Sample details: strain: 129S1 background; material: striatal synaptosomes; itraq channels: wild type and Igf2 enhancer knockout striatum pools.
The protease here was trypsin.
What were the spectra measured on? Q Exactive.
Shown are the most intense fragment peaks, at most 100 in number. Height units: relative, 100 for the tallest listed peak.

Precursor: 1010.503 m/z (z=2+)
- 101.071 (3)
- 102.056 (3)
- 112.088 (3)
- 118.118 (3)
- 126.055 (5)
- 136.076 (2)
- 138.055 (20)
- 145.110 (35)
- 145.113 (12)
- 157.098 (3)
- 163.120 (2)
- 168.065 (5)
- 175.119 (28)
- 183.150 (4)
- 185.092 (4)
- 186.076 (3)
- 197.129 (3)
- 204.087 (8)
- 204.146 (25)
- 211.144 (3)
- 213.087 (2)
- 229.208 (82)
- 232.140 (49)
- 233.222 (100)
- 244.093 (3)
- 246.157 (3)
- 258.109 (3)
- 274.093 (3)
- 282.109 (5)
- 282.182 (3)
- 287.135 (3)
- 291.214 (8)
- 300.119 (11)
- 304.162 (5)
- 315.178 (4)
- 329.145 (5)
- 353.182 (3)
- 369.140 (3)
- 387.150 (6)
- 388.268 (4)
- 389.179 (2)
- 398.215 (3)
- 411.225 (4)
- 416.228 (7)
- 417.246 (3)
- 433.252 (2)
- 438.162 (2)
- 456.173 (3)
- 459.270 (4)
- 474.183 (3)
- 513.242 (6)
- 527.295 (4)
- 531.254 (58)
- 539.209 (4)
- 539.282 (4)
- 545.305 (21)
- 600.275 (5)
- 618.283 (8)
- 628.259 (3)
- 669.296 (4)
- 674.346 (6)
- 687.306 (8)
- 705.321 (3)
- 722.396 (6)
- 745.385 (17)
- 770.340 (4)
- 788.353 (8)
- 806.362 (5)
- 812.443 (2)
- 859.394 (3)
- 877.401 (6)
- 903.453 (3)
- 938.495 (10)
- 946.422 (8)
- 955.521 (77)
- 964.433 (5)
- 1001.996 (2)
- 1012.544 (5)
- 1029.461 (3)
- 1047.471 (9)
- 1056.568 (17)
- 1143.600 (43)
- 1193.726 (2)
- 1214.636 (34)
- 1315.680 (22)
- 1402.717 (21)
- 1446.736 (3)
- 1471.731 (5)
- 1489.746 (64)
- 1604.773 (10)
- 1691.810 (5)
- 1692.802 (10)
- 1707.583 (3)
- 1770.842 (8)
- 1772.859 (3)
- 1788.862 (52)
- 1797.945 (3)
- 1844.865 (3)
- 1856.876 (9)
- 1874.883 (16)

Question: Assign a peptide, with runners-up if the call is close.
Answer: (+144.10)-SPSDSSTASTPIAEQIER
Chance of being right: 99%
Runners-up: -

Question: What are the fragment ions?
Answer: 101.071 imm(Q); 102.056 imm(E); 112.088 imm(R-NH3); 145.110 tag ion; 157.098 int(PS-CO); 175.119 y1; 183.150 int(PI-CO); 185.092 int(PS); 204.146 a1; 211.144 int(PI); 232.140 b1; 258.109 int(EQ); 282.109 int(PSD-H2O); 282.182 int(PIA); 287.135 y2-NH3; 300.119 int(PSD); 304.162 y2; 329.145 int(AEQ); 387.150 int(PSDS); 398.215 b3-H2O; 411.225 int(PIAE); 416.228 b3; 417.246 y3; 474.183 int(PSDSS); 513.242 b4-H2O; 527.295 y4-H2O; 531.254 b4; 539.282 int(PIAEQ); 545.305 y4; 600.275 b5-H2O; 618.283 b5; 674.346 y5; 687.306 b6-H2O; 705.321 b6; 745.385 y6; 788.353 b7-H2O; 806.362 b7; 859.394 b8-H2O; 877.401 b8; 938.495 y8-NH3; 946.422 b9-H2O; 955.521 y8; 964.433 b9; 1001.996 precursor-NH3²⁺; 1047.471 b10-H2O; 1056.568 y9; 1143.600 y10; 1214.636 y11; 1315.680 y12; 1402.717 y13; 1471.731 y14-H2O; 1489.746 y14; 1604.773 y15; 1691.810 y16; 1770.842 y17-H2O; 1788.862 y17

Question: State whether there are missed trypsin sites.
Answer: It has none.

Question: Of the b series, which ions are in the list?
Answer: b1, b3, b4, b5, b6, b7, b8 and b9.